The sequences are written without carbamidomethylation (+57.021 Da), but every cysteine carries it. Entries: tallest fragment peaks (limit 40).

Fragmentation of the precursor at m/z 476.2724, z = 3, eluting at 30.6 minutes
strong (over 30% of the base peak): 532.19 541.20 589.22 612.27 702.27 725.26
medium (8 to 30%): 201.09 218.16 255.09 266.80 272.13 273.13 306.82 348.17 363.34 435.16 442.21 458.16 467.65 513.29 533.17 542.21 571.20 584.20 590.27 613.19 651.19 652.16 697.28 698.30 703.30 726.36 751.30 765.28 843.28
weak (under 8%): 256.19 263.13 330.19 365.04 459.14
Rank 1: RGEVVAIIGPSGSGK (high)
Elemental formula: C61H107N19O20
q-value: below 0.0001
Protein: Probable amino-acid import ATP-binding protein YxeO (yxeO, P54954)
Organism: Bacillus subtilis
Order not fixed by the main ion series: R1-V4, G12-K15
Fragment assignments: y5++ = 218.16, y6++ = 266.80, b6++ = 306.82, y4-H2O = 330.19, y4 = 348.17, b7++ = 363.34, y5 = 435.16, b4 = 442.21, a5 = 513.29, y6 = 532.19, y6 isotope = 533.17, b5 = 541.20, b5 isotope = 542.21, y7-H2O = 571.20, y7 = 589.22, y7 isotope = 590.27, b6 or b13++ = 612.27, y8 = 702.27, y8 isotope = 703.30, b7 = 725.26, b7 isotope = 726.36

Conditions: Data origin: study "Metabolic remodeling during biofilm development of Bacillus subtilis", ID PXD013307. Source organism: Bacillus subtilis subsp. subtilis NCIB 3610 = ATCC 6051 = DSM 10. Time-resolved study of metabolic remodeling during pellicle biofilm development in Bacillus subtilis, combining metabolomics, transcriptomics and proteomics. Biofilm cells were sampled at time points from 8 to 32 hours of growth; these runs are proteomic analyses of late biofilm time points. Sample details: strain: NCIB 3610; material: pellicle biofilm cells; time: 28 h. Digestion was done with trypsin. Fragment ions were generated by HCD. Low-resolution MS/MS; allow 0.5 m/z on fragment masses.